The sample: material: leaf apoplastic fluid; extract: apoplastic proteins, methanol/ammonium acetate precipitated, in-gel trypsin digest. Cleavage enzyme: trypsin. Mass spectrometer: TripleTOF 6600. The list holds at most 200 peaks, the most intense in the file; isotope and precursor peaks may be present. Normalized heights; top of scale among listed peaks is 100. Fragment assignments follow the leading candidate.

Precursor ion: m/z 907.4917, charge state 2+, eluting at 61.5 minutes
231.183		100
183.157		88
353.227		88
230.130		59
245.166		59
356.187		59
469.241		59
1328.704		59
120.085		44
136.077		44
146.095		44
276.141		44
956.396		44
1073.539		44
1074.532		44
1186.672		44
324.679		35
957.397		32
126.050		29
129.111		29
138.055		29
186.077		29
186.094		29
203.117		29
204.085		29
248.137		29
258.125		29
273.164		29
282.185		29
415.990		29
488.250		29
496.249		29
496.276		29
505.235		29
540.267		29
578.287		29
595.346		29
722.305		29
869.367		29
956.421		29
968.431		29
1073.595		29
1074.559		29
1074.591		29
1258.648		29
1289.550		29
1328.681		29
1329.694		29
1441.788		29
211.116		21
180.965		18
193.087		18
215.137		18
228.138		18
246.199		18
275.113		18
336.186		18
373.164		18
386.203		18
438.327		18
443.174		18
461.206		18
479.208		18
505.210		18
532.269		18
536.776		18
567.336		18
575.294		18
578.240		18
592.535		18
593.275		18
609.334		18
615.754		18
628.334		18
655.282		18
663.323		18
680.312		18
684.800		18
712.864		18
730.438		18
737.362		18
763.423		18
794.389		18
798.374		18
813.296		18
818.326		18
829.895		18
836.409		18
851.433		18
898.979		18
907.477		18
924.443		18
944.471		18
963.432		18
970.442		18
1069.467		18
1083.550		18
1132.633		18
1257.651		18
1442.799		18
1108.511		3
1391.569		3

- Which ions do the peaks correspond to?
  y_4 (496.276), y_5 +V (595.346), y_9 (1073.539), y_10 +I (1186.672), y_11 +A (1257.651), y_12 +A (1328.704), y_13 +L (1441.788), b_2 +QF (276.141), b_6 (628.334), y_13-NH3 2+ (712.864), b_2-H2O (258.125), b_4-NH3 (469.241), b_5-NH3 (540.267), a_2 (248.137), precursor-NH3 2+ (898.979), precursor 2+ (907.477), immonium Y (136.077), y_9 M+1 (1074.532), y_9 M+1 (1074.559), y_12 M+1 (1329.694), y_13 M+1 (1442.799)

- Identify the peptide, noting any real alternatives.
  * QFPLAAITYVDVYSVK (prob. 0.99)

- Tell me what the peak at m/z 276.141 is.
  The peak at m/z 276.141 is b_2: the first 2 residues (QF), charge 1+.

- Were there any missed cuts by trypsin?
  The peptide contains none.

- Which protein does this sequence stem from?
  GDSL esterase/lipase (VitviT2T_000615, A0ABY9BCZ8), residues 271 to 286.